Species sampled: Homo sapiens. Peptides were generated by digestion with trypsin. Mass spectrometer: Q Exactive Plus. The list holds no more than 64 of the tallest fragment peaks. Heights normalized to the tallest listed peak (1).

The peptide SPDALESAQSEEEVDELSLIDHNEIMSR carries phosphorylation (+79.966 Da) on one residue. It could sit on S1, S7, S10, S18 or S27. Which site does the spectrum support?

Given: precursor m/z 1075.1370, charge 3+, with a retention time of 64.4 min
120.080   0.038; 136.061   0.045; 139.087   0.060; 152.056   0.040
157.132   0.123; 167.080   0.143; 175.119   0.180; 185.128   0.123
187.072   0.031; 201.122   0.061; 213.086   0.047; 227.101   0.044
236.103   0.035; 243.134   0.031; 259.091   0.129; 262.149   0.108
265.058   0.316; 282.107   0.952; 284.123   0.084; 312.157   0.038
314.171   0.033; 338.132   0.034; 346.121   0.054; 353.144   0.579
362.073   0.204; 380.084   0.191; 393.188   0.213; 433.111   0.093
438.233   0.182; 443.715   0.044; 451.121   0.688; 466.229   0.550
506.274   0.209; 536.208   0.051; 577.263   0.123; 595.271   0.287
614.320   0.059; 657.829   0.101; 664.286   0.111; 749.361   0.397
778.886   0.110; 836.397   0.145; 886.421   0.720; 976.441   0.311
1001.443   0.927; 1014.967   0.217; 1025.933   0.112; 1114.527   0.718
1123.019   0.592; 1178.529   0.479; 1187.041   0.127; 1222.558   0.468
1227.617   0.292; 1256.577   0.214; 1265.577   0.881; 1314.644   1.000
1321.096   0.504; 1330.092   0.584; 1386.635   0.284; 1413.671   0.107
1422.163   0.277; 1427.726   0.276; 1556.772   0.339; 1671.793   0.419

Checked against b2 at 265.058, b3 at 380.084 and b4 at 451.121: S1 fits, no fit for S7. The fragment evidence, b4 at 451.121, y19²⁺ at 1123.019 and y21²⁺ at 1222.558, agrees with S1 but not with S10. Judged by b4 at 451.121, y19²⁺ at 1123.019 and y11 at 1314.644, the fit is to S1 and not to S18. The site is S1: S[Phospho]PDALESAQSEEEVDELSLIDHNEIMSR.

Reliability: near certain
Labelled peaks: 1314.644: y11 | 282.107: b3-H3PO4 | 1001.443: y8 | 886.421: y7 | 1114.527: y9 | 451.121: b4 | 1123.019: y19²⁺ | 353.144: b4-H3PO4 | 466.229: b5-H3PO4 | 1178.529: y20-NH3²⁺ | 1222.558: y21²⁺ | 1671.793: y14 | 749.361: y6 | 1556.772: y13 | 265.058: b2 | 1227.617: y10 | 595.271: b6-H3PO4 | 1427.726: y12 | 1014.967: y17²⁺ | 393.188: y3 | 506.274: y4 | 362.073: b3-H2O | 380.084: b3 | 175.119: y1 | 836.397: y14²⁺ | 167.080: b2-H3PO4 | 259.091: internal EE | 1187.041: y20²⁺ | 157.132: internal AL-CO | 185.128: internal AL | 778.886: y13²⁺ | 262.149: y2 | 1413.671: y25-H2O²⁺ | 657.829: y11²⁺ | 433.111: b4-H2O | 284.123: internal PDA | 201.122: internal LS | 346.121: internal SEE | 213.086: internal PD | 443.715: y7²⁺ | 314.171: internal ALE | 243.134: internal LE | 187.072: internal DA